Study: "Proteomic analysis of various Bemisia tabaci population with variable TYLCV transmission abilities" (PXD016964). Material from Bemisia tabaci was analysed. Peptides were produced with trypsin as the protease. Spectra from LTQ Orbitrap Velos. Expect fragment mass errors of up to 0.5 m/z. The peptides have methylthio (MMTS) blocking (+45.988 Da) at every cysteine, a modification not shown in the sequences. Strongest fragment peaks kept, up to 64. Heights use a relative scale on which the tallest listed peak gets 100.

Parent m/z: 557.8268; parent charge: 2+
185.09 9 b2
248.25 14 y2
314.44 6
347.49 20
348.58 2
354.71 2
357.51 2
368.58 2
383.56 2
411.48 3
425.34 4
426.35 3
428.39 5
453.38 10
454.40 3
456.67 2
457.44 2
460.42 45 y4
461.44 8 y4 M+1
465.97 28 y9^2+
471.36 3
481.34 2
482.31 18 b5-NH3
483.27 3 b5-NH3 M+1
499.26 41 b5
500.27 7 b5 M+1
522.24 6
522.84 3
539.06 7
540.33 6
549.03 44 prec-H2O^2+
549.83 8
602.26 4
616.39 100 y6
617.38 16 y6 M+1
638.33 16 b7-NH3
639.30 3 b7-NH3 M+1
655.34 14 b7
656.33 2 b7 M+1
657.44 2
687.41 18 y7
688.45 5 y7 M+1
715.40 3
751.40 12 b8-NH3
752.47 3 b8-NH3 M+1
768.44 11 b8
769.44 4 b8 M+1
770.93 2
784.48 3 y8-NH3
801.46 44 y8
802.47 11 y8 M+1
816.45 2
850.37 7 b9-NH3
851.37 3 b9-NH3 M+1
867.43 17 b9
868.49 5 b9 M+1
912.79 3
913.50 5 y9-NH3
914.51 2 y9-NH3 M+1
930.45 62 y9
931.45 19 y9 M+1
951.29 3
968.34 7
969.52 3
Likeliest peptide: ALENAGVIVTK - 0.99
Theoretical neutral mass: 1113.6394 Da
Error: -0.3 ppm
Intensity explained: 82%
Bonds covered: 7 of 10
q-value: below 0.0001
Protein's organism: Bemisia tabaci
Neutral mass: 1113.639 Da
Residues whose order the peaks leave open: A1-L2, G6-V7, T10-K11